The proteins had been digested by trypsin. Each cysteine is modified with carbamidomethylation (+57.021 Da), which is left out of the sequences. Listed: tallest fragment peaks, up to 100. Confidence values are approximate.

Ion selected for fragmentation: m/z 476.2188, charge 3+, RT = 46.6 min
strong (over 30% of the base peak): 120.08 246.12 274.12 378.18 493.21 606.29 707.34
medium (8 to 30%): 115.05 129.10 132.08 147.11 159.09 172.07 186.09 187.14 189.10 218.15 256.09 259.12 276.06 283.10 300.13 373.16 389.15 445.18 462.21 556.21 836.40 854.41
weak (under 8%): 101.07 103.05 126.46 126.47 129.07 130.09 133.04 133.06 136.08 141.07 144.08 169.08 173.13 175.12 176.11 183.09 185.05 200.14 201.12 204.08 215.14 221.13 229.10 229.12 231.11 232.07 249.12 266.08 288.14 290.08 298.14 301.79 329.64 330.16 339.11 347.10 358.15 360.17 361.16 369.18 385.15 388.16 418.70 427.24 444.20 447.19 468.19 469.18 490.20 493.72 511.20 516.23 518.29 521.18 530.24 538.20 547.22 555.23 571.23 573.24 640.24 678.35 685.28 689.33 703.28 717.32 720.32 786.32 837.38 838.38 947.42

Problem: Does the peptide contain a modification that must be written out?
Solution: No modification to report.

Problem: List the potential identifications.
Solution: SWNGQFTIDCAK 99%

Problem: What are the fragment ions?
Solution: imm Q (101.07); imm F (120.08); y1-H2O (129.10); y1-NH3 (130.09); imm C(cam) (133.04); int. NG-CO (144.08); y1 (147.11); imm W (159.09); int. NG (172.07); int. GQ (186.09); int. TI-CO (187.14); y2-H2O (200.14); y2-NH3 (201.12); int. CA-CO (204.08); int. TI (215.14); y2 (218.15); int. FT-CO (221.13); int. ID (229.12); int. FT-H2O (231.11); int. CA (232.07); a2 (246.12); int. FT (249.12); b2 (274.12); int. DC (276.06); int. NGQ (300.13); int. TID (330.16); int. DCA (347.10); int. WNG (358.15); a3 (360.17); y3-NH3 (361.16); y3 (378.18); b3 (388.16); int. IDC (389.15); y7-H2O²⁺ (418.70); b4 (445.18); y4 (493.21); b5-H2O (555.23); b5-NH3 (556.21); b5 (573.24); y5 (606.29); y6-H2O (689.33); b6-NH3 (703.28); y6 (707.34); y7-H2O (836.40); y7-NH3 (837.38); y7 (854.41)